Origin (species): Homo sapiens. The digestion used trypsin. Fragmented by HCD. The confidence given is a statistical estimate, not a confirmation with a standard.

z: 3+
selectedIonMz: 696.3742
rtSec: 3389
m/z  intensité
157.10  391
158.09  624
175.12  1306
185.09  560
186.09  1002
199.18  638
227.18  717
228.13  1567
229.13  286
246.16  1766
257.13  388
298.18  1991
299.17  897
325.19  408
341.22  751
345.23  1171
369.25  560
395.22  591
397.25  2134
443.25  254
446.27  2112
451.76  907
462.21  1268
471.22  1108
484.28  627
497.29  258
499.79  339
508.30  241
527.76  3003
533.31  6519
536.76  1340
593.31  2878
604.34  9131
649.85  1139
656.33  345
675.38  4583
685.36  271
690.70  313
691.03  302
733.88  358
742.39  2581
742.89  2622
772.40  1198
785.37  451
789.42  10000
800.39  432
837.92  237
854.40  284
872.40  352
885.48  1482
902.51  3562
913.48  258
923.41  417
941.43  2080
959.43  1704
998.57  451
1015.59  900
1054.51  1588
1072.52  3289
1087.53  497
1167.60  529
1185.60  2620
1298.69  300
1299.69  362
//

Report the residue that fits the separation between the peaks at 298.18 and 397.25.
That is a gap of 99.07, so it matches valine (V) (residue mass 99.07).

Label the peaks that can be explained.
| m/z | ion |
|---|---|
| 157.10 | a2 |
| 158.09 | y1-NH3 |
| 175.12 | y1 |
| 185.09 | b2 |
| 186.09 | internal NA |
| 199.18 | internal LL-CO |
| 227.18 | internal LL |
| 228.13 | internal LN |
| 229.13 | y2-NH3 |
| 246.16 | y2 |
| 257.13 | internal NAA |
| 298.18 | b3 |
| 299.17 | internal LNA |
| 341.22 | internal LLN |
| 345.23 | y3 |
| 369.25 | a4 |
| 395.22 | y8 2+ |
| 397.25 | b4 |
| 443.25 | y9-NH3 2+ |
| 446.27 | y4 |
| 451.76 | y9 2+ |
| 484.28 | b5 |
| 499.79 | y10-NH3 2+ |
| 508.30 | y10 2+ |
| 533.31 | y5 |
| 604.34 | y6 |
| 656.33 | b7 |
| 675.38 | y7 |
| 690.70 | p-NH3 3+ |
| 772.40 | y8-NH3 |
| 785.37 | b8 |
| 789.42 | y8 |
| 854.40 | b9-H2O |
| 872.40 | b9 |
| 885.48 | y9-NH3 |
| 902.51 | y9 |
| 941.43 | b10-H2O |
| 959.43 | b10 |
| 998.57 | y10-NH3 |
| 1015.59 | y10 |
| 1054.51 | b11-H2O |
| 1072.52 | b11 |
| 1167.60 | b12-H2O |
| 1185.60 | b12 |
| 1298.69 | b13 |
| 1299.69 | b13 M+1 |

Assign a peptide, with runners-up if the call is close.
SPLVSGDESSLLLNAASTVAR (very strong)

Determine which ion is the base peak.
m/z 789.42 = y8; the last 8 residues (NAASTVAR), charge 1+.

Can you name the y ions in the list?
y1, y2, y3, y4, y5, y6, y7, y8, y9 and y10.